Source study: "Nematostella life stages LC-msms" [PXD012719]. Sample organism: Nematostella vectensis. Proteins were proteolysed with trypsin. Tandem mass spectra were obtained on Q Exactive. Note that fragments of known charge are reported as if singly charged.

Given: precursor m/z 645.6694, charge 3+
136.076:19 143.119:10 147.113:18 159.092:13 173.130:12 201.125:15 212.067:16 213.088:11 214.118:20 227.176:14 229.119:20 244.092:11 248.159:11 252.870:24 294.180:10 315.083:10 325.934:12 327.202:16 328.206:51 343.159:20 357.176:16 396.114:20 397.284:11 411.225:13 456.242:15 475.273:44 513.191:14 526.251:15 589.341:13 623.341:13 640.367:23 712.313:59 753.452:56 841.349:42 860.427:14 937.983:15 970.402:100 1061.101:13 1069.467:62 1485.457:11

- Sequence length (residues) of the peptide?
  Length: 17 residues.

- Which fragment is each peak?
  147.11 is y(1) | 248.16 is y(2) | 411.23 is y(3) | 526.25 is y(4) | 712.31 is y(6) | 841.35 is y(7) | 970.40 is y(8) | 1069.47 is y(9) | 214.12 is b(2) | 343.16 is b(3) | 456.24 is b(4) | 640.37 is b(6) | 753.45 is b(7) | 623.34 is b(6)-17 | 201.13 is int. VE-28 | 227.18 is int. LI | 229.12 is int. VE | 244.09 is int. NE | 357.18 is int. NEL | 136.08 is imm Y

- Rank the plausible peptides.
  VNELIALIVEEGEDYTK, probability 0.99

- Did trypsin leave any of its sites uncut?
  No, none.

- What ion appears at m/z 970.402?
  The m/z 970.402 peak is y(8), meaning the last 8 residues (EEGEDYTK), charge 1+.

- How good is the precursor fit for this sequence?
  That is an error of -1.1 ppm, since the calculated m/z is 645.6701.

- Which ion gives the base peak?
  m/z 970.402 = y(8); the last 8 residues (EEGEDYTK), charge 1+.